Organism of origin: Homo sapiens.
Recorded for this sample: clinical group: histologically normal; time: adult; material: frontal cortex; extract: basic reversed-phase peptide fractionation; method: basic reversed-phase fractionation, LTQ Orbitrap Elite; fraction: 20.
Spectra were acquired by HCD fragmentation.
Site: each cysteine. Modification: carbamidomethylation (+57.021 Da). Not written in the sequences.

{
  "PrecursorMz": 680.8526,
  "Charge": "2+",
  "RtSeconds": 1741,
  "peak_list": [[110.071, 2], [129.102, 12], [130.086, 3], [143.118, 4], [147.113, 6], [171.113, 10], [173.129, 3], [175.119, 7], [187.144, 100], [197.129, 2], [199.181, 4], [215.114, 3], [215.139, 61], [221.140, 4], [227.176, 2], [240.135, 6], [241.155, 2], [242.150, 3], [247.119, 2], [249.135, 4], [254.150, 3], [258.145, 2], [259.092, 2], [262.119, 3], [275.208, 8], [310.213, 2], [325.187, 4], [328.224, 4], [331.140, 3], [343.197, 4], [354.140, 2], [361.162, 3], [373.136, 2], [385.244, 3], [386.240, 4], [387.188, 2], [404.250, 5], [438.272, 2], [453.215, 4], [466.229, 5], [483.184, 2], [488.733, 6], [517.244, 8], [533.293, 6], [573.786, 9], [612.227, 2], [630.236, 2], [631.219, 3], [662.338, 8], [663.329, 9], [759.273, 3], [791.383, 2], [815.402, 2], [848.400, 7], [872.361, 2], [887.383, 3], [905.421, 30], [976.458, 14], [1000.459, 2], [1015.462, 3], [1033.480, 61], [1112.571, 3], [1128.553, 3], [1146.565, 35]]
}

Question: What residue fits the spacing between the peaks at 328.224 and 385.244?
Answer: gap=57.020; residue=glycine (G); residue mass=57.021

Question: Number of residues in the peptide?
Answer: Length: 13 residues.

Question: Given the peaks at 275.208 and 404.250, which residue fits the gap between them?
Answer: The spacing of 129.042 matches glutamate (E), whose residue mass is 129.043.

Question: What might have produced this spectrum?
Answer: TLLGAGGEEEEKK (confident, 99%)

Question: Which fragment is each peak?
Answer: a2 187.144, b2 215.139, y10 1033.480, y11 1146.565, y8 905.421, y9 976.458, y1-18 129.102, int(LG) 171.113, y11^2+ 573.786, y2 275.208, y5 662.338, y10^2+ 517.244, y7 848.400, int(EK-18) 240.135, y4 533.293, y1 147.113, y9^2+ 488.733, y3 404.250, y3-18 386.240, b3 328.224, int(LG-28) 143.118, int(LL-28) 199.181, y8^2+ 453.215, int(LGA) 242.150, b4 385.244, y11-18 1128.553, y10-18 1015.462, y1-17 130.086, y6 791.383, int(GGEE) 373.136, b5-18 438.272, int(EK) 258.145, int(EE) 259.092, b2-18 197.129, b3-18 310.213, int(LL) 227.176, y6-18^2+ 387.188

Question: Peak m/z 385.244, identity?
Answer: The peak at m/z 385.244 comes from b4, that is, the first 4 residues (TLLG), charge 1+.